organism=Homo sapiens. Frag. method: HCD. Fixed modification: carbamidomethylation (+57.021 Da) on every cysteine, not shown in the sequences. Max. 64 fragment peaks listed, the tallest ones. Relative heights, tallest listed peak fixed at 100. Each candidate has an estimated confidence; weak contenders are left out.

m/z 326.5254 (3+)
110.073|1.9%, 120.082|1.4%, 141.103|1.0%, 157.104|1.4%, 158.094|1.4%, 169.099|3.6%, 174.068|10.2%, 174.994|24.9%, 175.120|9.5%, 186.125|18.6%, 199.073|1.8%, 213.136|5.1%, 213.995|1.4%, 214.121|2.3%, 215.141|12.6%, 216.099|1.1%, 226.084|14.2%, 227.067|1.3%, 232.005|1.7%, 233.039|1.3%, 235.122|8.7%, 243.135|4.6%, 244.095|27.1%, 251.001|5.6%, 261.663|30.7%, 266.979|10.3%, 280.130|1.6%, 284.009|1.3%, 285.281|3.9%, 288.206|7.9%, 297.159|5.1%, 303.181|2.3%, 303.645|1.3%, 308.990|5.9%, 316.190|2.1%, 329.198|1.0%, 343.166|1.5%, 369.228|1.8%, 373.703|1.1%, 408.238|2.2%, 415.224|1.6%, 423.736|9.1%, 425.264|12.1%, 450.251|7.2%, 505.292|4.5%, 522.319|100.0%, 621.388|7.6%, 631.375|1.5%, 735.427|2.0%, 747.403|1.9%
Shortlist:
* LENVPHLR (near certain, 99%)
Modified residues: none; Molecular formula: C43H72N14O12; Calculated monoisotopic mass: 976.5454 Da; Intensity explained: 73%; Cleavages seen: 6 of 7; Protein: Prolargin (PRELP, P51888); Protein positions: 346-353; Observed mass: 976.554 Da
Annotated peaks:
- 110.073: imm. H
- 158.094: y1-NH3
- 175.120: y1
- 186.125: internal NV-CO
- 213.136: y3++
- 214.121: internal NV
- 215.141: a2
- 216.099: internal EN-CO
- 226.084: internal EN-H2O
- 235.122: internal PH
- 243.135: b2
- 244.095: internal EN
- 261.663: y4++
- 288.206: y2
- 343.166: internal ENV
- 408.238: y3-NH3
- 423.736: y7-H2O++
- 425.264: y3
- 505.292: y4-NH3
- 522.319: y4
- 621.388: y5
- 735.427: y6